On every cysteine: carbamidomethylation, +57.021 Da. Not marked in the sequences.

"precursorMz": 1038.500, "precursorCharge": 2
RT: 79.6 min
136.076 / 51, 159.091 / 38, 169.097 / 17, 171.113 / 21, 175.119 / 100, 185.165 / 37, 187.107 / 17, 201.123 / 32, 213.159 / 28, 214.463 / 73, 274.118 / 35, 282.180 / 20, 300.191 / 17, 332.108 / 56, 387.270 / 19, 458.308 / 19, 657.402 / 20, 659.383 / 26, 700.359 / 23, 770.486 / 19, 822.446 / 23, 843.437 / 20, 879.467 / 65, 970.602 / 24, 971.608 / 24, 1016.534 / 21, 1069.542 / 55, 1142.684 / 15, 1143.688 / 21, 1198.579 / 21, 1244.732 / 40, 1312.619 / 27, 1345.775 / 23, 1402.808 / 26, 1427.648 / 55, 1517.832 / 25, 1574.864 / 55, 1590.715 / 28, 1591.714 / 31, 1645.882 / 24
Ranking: {"VLSWYDNEW(+3.99)GYSNALVR": "90%"}
Modified residues: oxidation to kynurenine on W9; Backbone bonds with an ion: 13 of 16; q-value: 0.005; Measured neutral mass: 2074.985 Da
Peak identities: imm(Y) at 136.076 | imm(W) at 159.091 | y1 at 175.119 | a2 at 185.165 | int(LS) at 201.123 | b2 at 213.159 | int(SW) at 274.118 | b3-H2O at 282.180 | b3 at 300.191 | y3 at 387.270 | y4 at 458.308 | y6 at 659.383 | y7 at 822.446 | y8 at 879.467 | y9 at 1069.542 | y10 at 1198.579 | y11 at 1312.619 | y12 at 1427.648 | y13 at 1590.715 | y13 iso1 at 1591.714

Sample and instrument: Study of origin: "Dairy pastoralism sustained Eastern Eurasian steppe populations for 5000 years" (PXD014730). Experimental condition: organism: Homo sapiens (ancient); material: dental calculus; extract: demineralized, SP3 protein extraction. The enzyme used for digestion was trypsin. Source instrument: Q Exactive.